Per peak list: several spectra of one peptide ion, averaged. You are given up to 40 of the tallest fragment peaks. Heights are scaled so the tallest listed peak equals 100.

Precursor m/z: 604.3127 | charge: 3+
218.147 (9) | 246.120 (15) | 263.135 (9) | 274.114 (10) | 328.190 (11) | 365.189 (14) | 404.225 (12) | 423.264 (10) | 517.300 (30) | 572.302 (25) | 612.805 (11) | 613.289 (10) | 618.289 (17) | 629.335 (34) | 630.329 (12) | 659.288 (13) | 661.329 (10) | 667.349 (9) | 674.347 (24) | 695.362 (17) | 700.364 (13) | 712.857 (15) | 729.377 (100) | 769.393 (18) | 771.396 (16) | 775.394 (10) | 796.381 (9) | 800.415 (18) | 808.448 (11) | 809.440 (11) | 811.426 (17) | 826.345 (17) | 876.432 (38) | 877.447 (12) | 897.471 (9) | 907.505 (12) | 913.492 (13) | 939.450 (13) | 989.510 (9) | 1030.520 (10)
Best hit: SWILSHGSATAAPQWAK (confident)
PTMs: none
Share of listed intensity explained: 28%
Backbone bonds with an ion: 10 of 16
Order not shown by the fragments: S1-W2, L4-S5, H6-G7, S8-A9, P13-Q14, A16-K17
What each peak is:
| m/z | ion |
|---|---|
| 218.147 | y2 |
| 246.120 | a2 |
| 274.114 | b2 |
| 404.225 | y3 |
| 612.805 | y12++ |
| 629.335 | y5 |
| 630.329 | y5 isotope |
| 700.364 | y6 |
| 712.857 | y14++ |
| 769.393 | y15++ |
| 771.396 | y7 |
| 939.450 | b9 |
| 1030.520 | y10 |

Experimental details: Sample organism: Zea mays. Which fragmentation method? CID.